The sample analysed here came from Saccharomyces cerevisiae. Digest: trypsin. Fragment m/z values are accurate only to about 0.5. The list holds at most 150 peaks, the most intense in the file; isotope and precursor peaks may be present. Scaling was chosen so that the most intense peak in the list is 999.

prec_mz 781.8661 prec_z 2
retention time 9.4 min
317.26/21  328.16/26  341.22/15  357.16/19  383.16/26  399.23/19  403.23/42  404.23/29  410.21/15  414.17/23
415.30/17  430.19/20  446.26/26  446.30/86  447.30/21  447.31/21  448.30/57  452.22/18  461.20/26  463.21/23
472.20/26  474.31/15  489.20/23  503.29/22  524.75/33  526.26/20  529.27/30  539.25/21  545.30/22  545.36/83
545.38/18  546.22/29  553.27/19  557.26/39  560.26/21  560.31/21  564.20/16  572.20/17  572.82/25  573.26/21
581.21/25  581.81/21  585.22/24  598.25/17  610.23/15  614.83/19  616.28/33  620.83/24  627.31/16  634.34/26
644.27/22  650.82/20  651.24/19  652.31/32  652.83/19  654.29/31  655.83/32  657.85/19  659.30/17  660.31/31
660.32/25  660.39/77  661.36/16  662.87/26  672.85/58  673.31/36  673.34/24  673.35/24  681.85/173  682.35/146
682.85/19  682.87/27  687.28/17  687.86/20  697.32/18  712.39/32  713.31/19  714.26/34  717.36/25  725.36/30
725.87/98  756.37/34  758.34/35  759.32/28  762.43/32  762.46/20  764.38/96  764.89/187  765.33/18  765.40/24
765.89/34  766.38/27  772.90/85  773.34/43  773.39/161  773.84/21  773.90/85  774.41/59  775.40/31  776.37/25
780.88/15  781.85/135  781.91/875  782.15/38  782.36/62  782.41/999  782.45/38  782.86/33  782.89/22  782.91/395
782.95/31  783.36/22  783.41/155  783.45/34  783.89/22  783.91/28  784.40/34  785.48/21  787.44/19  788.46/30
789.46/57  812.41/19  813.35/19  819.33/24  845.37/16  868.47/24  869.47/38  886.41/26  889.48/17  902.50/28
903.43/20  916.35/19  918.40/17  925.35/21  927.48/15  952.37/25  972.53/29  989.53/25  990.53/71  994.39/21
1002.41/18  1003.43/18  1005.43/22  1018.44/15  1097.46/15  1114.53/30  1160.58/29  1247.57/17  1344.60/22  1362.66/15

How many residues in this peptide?
A total of 15 residues.

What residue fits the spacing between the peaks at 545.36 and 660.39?
The observed gap, 115.03, agrees with the residue mass of aspartate (D), 115.03.

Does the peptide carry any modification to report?
Nope.

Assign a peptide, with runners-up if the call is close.
LSSDGNSNQDVEIGK
Certainty: 0.99

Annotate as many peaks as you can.
317.26 y3
403.23 b4
446.30 y4
447.30 y4 isotope
545.36 y5
557.26 b6-NH3
660.39 y6
681.85 y13++
758.34 b8-NH3
772.90 p-H2O++
788.46 y7
886.41 b9-NH3
902.50 y8
989.53 y9
1018.44 b10
1160.58 y11
1362.66 y13

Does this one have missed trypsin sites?
No.

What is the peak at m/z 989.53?
You are looking at y9 at m/z 989.53, which corresponds to the last 9 residues (SNQDVEIGK), charge 1+.

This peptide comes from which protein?
Vacuolar transporter chaperone 3 complex subunit 3 (VTC3, Q02725), residues 268 to 282.

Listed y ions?
y3, y4, y5, y6, y7, y8, y9, y11 and y13.